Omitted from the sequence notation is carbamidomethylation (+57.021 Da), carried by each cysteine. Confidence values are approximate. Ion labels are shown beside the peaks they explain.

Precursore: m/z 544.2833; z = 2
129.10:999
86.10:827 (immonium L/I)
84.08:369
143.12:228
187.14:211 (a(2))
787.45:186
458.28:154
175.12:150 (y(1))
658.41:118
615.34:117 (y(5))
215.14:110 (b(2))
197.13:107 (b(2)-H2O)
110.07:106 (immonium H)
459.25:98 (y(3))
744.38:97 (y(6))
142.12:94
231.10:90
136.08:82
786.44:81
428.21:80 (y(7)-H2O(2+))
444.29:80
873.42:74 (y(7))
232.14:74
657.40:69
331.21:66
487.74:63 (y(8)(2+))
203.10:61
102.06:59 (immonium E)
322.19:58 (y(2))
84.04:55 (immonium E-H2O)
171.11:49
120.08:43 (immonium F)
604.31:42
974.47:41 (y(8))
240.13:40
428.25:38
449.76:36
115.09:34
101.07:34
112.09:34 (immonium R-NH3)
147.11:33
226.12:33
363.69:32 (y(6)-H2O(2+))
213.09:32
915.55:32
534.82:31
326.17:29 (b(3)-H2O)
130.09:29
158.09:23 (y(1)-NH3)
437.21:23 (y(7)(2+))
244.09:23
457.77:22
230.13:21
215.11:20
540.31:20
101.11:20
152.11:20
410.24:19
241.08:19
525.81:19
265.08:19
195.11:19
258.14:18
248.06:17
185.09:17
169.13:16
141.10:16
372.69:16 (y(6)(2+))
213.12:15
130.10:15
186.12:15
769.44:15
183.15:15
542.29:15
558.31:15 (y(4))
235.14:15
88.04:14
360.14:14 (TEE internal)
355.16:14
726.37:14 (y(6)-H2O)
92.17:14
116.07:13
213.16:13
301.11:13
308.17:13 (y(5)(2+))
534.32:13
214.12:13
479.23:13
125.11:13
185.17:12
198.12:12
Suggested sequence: ITEEGVHFR - good
Elemental formula: C48H74N14O15
Calculated monoisotopic mass: 1086.5458 Da
Mass error: +5.7 ppm
Backbone bonds with an ion: 8 of 8
Protein match: Queuine tRNA-ribosyltransferase (tgt, B6EK65)
Protein positions: 104-112
Protein's organism: Aliivibrio salmonicida
Likely interfering peptide: GLKENVIVGR (2+), giving b(2) 171.11, y(2) 232.14, y(3) 331.21, b(4) 428.25, y(4) 444.29, b(5) 542.29, y(6) 657.40, y(7) 786.44

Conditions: This sample is of Aliivibrio salmonicida LFI1238 origin. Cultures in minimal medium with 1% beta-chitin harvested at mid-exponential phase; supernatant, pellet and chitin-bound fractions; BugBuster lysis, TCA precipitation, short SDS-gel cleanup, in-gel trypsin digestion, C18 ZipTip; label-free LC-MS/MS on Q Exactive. The sample: strain: LFI1238; medium: minimal medium with 1% beta-chitin as sole carbon source; time: mid-exponential phase. The enzyme used for digestion was trypsin. Fragmentation by HCD; spectra measured on Q Exactive.